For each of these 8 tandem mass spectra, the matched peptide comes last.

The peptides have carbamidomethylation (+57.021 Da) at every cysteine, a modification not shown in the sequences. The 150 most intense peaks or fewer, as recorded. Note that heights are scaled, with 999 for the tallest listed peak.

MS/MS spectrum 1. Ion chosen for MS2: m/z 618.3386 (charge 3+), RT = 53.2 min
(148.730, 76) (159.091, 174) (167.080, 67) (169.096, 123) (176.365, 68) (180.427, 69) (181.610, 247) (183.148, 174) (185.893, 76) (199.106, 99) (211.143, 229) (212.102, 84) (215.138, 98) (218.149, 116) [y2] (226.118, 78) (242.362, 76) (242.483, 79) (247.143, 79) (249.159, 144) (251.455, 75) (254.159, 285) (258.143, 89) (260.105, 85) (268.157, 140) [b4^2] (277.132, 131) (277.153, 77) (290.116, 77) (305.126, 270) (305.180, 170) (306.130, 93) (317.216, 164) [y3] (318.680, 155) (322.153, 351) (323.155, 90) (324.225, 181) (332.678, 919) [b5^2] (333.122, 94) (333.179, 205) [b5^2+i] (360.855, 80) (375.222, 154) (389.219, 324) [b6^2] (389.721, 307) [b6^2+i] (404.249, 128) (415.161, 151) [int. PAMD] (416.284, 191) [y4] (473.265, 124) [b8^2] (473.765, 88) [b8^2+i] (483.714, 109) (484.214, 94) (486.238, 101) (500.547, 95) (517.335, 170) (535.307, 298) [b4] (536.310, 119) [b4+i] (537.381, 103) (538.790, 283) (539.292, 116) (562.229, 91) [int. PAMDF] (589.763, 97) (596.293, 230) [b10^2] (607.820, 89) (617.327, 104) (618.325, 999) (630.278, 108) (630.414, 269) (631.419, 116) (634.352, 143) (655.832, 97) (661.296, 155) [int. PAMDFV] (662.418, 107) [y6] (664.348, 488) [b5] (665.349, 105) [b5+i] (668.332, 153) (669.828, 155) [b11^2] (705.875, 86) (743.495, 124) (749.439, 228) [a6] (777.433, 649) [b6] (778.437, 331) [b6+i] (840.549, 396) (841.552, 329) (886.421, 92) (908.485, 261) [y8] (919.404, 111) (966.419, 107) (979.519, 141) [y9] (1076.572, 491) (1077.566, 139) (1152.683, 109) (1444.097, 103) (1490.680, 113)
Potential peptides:
1. LRQHELPAMDFVVVAK (confidence 90%)
2. LRQHELPADMFVVVAK (confidence 5%)
Precursor error: -4.8 ppm

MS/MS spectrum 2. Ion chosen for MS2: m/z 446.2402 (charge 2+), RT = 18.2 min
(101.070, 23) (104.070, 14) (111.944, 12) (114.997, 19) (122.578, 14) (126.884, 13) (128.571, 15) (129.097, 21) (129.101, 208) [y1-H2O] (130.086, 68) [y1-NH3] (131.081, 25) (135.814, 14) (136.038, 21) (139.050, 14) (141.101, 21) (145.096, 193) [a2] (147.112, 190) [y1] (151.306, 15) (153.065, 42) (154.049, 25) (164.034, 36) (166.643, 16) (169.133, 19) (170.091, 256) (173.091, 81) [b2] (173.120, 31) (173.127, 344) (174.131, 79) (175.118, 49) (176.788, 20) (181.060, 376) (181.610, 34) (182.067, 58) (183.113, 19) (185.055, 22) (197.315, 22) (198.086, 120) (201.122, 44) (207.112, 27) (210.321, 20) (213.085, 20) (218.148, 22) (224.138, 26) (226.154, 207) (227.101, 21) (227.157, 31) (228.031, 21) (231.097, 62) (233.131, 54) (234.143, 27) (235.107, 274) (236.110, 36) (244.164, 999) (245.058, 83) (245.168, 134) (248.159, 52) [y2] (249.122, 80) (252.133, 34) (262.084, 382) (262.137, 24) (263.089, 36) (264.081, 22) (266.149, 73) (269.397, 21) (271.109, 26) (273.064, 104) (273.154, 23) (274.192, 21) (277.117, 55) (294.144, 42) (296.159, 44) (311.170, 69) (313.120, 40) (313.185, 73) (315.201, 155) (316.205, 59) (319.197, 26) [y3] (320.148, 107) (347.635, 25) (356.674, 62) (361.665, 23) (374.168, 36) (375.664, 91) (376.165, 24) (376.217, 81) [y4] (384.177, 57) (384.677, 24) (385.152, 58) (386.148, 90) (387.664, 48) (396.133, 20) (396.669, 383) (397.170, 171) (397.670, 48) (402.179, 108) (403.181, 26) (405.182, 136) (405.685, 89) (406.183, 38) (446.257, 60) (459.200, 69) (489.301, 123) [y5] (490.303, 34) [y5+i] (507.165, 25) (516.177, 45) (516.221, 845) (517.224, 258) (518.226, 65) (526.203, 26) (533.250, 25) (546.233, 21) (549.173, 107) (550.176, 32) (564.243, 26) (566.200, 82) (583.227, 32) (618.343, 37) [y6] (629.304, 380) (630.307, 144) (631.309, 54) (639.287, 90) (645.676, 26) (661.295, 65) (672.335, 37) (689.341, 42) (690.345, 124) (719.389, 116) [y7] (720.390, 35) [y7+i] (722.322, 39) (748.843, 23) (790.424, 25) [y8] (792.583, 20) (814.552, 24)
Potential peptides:
1. TATELGATK (confidence 90%)
Precursor error: -5.7 ppm

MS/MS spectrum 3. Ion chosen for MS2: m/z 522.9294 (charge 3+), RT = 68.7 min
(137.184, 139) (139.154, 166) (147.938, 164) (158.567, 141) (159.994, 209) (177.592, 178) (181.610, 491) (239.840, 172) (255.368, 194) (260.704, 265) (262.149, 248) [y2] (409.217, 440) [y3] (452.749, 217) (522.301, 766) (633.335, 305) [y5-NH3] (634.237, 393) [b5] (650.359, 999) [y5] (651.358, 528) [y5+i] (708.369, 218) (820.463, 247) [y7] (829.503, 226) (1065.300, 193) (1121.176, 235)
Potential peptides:
1. M[Oxidation]LEDELGIQIFSR (confidence 90%)
Precursor error: -6.1 ppm

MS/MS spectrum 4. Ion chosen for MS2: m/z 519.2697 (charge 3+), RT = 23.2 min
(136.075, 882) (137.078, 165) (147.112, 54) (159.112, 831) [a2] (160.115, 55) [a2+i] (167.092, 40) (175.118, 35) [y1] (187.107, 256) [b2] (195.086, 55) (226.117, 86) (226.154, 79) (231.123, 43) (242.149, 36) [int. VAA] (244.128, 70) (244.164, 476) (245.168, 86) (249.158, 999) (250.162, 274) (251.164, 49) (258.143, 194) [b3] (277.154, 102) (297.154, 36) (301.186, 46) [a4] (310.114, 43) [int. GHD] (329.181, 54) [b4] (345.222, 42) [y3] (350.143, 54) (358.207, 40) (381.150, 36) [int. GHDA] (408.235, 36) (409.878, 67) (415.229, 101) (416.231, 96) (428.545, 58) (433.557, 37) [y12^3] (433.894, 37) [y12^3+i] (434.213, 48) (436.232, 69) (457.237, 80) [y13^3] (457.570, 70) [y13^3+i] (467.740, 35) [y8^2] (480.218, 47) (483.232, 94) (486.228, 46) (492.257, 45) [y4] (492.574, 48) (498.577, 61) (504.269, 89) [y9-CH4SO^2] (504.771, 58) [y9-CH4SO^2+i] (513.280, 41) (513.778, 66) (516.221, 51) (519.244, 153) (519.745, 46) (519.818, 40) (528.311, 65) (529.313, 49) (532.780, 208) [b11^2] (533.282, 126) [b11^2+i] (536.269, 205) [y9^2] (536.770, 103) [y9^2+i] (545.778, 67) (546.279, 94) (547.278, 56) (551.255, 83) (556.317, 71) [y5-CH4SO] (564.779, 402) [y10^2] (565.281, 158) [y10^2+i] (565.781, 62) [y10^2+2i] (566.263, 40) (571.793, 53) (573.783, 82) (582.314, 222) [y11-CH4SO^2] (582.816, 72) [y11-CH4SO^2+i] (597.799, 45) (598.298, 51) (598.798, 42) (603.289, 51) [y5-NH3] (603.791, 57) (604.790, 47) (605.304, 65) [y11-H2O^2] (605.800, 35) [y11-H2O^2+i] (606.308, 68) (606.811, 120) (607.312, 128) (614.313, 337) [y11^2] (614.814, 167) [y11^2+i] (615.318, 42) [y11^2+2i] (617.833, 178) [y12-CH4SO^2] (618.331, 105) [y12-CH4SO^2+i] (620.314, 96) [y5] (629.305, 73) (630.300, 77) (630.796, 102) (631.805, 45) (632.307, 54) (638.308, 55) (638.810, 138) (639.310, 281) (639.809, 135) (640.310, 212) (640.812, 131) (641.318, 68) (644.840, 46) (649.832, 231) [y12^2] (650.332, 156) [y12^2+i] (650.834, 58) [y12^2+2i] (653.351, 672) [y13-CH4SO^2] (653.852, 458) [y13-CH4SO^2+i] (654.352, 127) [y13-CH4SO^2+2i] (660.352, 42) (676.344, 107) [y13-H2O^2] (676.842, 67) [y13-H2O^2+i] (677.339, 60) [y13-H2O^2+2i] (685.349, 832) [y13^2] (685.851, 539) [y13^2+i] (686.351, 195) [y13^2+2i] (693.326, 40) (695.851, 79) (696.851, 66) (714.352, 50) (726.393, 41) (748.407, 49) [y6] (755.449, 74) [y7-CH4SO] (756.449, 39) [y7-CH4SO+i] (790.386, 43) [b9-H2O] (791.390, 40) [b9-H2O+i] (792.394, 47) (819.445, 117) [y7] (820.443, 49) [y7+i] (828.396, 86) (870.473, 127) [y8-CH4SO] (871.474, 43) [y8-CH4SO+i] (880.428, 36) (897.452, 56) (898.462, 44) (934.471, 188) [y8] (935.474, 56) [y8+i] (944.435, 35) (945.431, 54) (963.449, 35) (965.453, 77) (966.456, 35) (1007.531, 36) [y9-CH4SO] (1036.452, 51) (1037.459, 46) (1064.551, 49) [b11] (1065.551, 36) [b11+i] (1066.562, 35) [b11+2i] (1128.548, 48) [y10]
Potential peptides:
1. SVAAVGHDAKQM[Oxidation]LGR (confidence 99%)
Precursor error: -4.1 ppm

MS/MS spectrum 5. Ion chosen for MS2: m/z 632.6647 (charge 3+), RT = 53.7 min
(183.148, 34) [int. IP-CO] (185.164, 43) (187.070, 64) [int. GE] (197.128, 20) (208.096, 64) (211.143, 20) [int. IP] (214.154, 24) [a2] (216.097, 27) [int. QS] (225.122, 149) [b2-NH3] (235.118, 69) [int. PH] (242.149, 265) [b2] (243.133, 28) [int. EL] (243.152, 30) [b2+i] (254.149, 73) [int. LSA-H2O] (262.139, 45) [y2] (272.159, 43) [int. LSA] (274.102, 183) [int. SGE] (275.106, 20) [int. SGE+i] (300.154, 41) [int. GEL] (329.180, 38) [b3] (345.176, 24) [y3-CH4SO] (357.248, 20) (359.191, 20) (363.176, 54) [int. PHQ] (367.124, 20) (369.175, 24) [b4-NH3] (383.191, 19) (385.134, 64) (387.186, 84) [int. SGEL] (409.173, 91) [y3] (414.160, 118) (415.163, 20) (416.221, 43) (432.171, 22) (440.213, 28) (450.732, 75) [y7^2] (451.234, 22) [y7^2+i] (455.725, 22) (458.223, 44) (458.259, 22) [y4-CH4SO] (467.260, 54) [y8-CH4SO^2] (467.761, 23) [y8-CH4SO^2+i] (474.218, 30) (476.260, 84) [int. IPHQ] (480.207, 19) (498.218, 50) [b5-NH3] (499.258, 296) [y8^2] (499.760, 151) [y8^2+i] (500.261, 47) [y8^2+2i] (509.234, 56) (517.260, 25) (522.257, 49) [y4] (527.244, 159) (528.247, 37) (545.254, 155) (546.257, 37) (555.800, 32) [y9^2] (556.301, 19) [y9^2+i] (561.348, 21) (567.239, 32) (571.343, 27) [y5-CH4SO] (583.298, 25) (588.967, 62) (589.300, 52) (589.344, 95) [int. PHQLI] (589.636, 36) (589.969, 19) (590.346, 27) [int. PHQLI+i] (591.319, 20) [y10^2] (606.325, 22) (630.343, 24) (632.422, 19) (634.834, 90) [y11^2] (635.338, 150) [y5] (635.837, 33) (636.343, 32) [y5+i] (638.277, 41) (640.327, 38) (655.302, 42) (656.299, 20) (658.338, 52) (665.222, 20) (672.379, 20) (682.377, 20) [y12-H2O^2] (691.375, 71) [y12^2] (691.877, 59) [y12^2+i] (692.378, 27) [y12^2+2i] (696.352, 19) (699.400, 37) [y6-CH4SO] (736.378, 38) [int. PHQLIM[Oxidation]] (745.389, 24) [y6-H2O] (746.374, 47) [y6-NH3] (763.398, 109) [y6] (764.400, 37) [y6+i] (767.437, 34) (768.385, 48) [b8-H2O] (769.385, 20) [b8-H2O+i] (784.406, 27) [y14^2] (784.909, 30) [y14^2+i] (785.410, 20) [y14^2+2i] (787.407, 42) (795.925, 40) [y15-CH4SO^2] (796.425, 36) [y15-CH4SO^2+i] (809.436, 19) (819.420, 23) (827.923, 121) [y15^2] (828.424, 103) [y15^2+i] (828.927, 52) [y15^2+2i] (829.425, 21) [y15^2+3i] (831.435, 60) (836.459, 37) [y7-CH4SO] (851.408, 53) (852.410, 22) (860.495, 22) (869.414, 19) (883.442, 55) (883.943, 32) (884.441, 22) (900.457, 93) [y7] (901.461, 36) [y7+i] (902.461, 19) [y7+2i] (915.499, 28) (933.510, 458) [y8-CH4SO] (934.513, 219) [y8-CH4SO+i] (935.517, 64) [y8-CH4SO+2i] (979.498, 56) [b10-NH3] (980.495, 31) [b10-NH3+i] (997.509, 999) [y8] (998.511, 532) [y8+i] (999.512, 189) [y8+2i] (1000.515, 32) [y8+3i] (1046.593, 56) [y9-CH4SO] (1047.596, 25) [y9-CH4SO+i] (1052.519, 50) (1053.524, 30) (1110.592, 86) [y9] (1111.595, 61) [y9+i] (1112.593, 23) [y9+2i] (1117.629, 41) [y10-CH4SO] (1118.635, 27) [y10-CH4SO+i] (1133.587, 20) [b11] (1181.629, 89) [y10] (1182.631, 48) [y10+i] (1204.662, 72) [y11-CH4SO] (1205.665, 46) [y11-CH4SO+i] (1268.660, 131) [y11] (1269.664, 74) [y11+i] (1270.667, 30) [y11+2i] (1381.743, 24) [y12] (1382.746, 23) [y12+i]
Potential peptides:
1. IQSGELSAIPHQLIM[Oxidation]DK (confidence 99%)
Precursor error: -5.3 ppm

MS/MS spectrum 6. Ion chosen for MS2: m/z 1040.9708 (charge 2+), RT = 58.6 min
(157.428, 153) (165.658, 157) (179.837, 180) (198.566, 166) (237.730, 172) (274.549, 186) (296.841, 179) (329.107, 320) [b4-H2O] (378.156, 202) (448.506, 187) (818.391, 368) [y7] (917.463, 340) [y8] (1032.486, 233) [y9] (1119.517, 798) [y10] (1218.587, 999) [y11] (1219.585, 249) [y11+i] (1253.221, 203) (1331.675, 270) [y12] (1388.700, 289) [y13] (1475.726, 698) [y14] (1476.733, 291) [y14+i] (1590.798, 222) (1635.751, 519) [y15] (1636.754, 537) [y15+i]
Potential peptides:
1. DGSSVCSGIVSDVSNDDIVR (confidence 90%)
Precursor error: -5.2 ppm

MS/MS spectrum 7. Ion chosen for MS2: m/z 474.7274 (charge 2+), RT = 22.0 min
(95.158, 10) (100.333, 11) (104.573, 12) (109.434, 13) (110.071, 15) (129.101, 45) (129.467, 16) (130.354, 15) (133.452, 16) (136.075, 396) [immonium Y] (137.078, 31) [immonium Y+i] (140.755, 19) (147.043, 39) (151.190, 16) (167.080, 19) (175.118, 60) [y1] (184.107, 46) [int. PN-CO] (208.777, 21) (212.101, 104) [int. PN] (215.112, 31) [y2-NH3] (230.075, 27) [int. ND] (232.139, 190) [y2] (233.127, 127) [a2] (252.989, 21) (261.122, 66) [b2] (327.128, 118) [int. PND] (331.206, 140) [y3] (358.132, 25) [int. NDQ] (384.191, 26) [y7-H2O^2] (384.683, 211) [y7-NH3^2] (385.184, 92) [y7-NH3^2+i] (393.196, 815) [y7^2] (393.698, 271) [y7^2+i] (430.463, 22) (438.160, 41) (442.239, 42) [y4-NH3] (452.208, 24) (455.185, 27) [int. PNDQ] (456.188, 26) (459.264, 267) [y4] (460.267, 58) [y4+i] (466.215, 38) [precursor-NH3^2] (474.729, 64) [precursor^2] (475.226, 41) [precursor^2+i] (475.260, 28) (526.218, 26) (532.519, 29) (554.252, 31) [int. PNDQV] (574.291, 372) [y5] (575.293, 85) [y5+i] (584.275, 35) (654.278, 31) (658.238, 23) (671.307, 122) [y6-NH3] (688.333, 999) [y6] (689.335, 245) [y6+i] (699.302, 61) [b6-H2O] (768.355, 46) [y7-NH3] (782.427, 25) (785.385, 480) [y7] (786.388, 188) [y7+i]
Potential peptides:
1. YPNDQVGR (confidence 99%)
Precursor error: -6.2 ppm

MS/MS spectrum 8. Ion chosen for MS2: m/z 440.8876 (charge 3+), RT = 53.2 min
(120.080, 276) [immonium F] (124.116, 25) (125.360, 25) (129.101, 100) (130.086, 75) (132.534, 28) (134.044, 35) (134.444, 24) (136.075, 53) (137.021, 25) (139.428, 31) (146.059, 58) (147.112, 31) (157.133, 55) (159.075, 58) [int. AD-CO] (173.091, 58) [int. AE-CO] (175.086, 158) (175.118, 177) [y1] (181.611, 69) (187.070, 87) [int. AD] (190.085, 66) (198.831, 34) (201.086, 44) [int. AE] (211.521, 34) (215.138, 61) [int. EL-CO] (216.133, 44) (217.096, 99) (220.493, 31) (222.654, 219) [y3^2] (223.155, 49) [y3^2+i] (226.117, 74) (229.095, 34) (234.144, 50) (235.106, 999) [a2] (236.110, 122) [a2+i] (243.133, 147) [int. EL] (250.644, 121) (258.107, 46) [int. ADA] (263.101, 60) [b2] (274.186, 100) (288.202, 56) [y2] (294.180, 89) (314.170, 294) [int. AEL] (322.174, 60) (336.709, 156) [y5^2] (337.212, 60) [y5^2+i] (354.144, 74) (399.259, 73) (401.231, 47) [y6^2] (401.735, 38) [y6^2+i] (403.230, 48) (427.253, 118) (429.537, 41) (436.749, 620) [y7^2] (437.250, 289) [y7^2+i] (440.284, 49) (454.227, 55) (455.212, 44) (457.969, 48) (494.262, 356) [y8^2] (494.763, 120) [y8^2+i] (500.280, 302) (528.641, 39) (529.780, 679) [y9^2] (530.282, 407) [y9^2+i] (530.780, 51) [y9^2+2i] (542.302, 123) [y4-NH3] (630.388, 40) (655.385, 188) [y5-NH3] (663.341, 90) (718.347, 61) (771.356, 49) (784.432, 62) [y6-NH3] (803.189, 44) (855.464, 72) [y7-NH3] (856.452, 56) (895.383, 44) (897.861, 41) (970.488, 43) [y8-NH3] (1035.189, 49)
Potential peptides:
1. DFADAELDRIR (confidence 99%)
Precursor error: -4.5 ppm

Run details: Proteins were proteolysed with trypsin. Instrument: Orbitrap Fusion Lumos (fragmentation by HCD).